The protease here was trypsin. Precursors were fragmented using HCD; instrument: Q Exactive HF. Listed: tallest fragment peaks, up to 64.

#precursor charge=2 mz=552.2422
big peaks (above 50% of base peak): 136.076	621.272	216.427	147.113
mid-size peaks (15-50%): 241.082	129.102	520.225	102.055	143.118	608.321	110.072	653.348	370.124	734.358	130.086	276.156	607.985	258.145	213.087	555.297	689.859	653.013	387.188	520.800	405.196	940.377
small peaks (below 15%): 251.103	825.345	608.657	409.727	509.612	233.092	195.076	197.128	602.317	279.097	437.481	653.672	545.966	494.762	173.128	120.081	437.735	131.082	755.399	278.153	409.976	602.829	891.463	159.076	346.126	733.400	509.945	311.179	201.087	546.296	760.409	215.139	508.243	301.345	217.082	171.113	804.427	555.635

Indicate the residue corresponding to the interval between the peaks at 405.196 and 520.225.
With a residue mass of 115.027, aspartate (D) matches the gap of 115.029.

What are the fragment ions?
147.113  y1
276.156  y2
405.196  y3
520.225  y4
621.272  y5
734.358  y6
241.082  b2
370.124  b3
129.102  y1-18
130.086  y1-17
258.145  y2-18
387.188  y3-18
213.087  a2
346.126  internal-TDE
102.055  immonium E

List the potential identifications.
(-17.03)-QEELTDEEK (very strong, 99%)

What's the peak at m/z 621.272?
At m/z 621.272 the ion is y5, which denotes the last 5 residues (TDEEK), charge 1+.

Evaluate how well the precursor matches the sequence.
Calculated m/z: 552.2406; error: +2.9 ppm.

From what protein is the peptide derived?
Rabphilin-3A (Rph3a, P47708), residues 43 to 51.